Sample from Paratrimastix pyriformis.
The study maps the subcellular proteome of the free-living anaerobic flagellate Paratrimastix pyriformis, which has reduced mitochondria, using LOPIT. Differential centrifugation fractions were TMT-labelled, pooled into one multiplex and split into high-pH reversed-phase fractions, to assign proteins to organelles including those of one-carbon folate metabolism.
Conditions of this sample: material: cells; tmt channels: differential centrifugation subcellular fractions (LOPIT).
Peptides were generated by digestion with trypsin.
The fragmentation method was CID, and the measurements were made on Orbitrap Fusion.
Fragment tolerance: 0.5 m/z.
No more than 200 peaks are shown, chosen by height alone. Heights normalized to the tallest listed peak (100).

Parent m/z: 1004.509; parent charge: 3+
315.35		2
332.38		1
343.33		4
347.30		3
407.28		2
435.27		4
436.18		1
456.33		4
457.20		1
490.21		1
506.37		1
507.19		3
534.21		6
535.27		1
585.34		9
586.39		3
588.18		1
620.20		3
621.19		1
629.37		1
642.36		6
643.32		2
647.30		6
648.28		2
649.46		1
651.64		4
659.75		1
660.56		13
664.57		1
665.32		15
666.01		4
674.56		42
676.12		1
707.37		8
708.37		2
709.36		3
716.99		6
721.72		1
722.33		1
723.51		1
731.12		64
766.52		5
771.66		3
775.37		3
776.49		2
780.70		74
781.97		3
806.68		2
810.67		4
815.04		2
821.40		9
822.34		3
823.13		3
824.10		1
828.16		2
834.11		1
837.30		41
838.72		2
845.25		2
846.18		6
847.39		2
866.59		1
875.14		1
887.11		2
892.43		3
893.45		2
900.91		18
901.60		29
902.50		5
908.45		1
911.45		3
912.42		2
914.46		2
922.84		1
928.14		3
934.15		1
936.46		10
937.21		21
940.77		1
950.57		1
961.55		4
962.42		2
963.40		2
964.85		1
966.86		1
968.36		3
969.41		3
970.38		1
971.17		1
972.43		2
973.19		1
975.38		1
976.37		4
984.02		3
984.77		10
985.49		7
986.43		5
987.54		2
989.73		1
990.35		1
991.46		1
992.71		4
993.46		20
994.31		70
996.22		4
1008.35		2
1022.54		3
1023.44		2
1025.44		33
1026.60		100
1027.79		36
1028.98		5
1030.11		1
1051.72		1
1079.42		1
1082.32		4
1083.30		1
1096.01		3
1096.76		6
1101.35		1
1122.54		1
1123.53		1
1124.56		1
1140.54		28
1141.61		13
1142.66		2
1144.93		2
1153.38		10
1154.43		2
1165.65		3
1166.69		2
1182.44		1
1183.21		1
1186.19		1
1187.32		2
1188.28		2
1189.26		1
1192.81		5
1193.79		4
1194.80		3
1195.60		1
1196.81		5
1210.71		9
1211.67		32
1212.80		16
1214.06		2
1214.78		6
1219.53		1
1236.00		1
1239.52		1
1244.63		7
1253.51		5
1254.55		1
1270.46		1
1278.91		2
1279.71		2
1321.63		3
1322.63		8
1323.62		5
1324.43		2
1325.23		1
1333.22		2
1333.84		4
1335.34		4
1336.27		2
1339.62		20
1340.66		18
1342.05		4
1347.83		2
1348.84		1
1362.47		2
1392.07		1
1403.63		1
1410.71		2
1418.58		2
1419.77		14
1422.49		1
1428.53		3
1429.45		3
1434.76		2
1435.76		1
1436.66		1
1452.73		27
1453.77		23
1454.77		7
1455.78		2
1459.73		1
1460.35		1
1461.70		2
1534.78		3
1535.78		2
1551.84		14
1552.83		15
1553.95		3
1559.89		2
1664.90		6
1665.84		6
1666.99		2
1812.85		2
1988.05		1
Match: (tmt)-IIEGPATDPSHLVLQADGFNSLC(cam)GDR
Reliability: 99%
Also possible: none
Calculated mass: 3010.5021 Da
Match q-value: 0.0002
From protein: cysteine desulfurase (PAPYR_904, A0ABQ8UT33)
Location: 1004-1029
Taxon: Paratrimastix pyriformis
Neutral mass: 3010.505 Da
Annotation:
| m/z | ion |
|---|---|
| 343.33 | b1 |
| 347.30 | y3 |
| 507.19 | y4 |
| 585.34 | b3 |
| 586.39 | b3 13C |
| 642.36 | b4 |
| 643.32 | b4 13C |
| 674.56 | b11(2+) |
| 707.37 | y6 |
| 708.37 | y6 13C |
| 731.12 | b12(2+) |
| 780.70 | b13(2+) |
| 810.67 | b6 |
| 821.40 | y7 |
| 822.34 | y7 13C |
| 837.30 | b14(2+) |
| 984.77 | y18-H2O(2+) |
| 993.46 | y18(2+) |
| 994.31 | b17(2+) |
| 1022.54 | b18(2+) |
| 1025.44 | y9 |
| 1026.60 | b8 |
| 1027.79 | b8 13C |
| 1140.54 | y10 |
| 1141.61 | y10 13C |
| 1153.38 | b20(2+) |
| 1196.81 | b21(2+) |
| 1210.71 | b10 |
| 1211.67 | y11 |
| 1212.80 | y11 13C |
| 1214.06 | y23(2+) |
| 1321.63 | y12-H2O |
| 1322.63 | y12-NH3 |
| 1323.62 | y12-NH3 13C |
| 1333.22 | b23(2+) |
| 1335.34 | y25(2+) |
| 1339.62 | y12 |
| 1340.66 | y12 13C |
| 1347.83 | b11 |
| 1348.84 | b11 13C |
| 1452.73 | y13 |
| 1453.77 | y13 13C |
| 1534.78 | y14-NH3 |
| 1535.78 | y14-NH3 13C |
| 1551.84 | y14 |
| 1552.83 | y14 13C |
| 1664.90 | y15 |
| 1665.84 | y15 13C |